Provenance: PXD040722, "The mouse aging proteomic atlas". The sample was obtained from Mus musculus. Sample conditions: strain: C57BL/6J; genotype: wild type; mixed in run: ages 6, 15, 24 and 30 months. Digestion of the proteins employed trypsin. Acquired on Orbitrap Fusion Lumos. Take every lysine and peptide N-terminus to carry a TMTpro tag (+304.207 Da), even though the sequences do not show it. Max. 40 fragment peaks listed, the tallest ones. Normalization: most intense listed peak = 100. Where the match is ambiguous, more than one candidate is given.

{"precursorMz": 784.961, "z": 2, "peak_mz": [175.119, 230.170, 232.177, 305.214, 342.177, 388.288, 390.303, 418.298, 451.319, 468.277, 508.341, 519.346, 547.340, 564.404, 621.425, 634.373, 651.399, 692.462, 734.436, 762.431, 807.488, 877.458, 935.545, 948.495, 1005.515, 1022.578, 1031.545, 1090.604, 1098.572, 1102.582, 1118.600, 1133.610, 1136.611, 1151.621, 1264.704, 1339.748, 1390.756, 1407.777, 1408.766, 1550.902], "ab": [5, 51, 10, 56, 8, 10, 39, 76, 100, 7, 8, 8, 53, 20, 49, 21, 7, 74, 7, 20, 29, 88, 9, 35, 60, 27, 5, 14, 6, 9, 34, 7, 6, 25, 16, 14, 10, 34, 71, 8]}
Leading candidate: IESQDAGIK (confidence 0.99)
PTMs: only the fixed ones
Chemical formula: C56[13C]14H119N13[15N]4O22
Share of listed intensity explained: 75%
Cleavages seen: 8 of 8
Taxon: Mus musculus
Precursor neutral mass: 1567.907 Da
Termini: one end was not made by the enzyme
Stretches of unproven order: none
Peak labels: 451.319: y1; 877.458: b5; 418.298: b1; 692.462: y4; 1005.515: b7; 305.214: intact tag; 547.340: b2; 621.425: y3; 390.303: a1; 948.495: b6; 1118.600: b8; 807.488: y5; 1022.578: y7; 1151.621: y8; 634.373: b3; 564.404: y2; 762.431: b4; 1090.604: a8; 935.545: y6; 519.346: a2; 1133.610: y8-H2O; 734.436: a4; 468.277: y6²⁺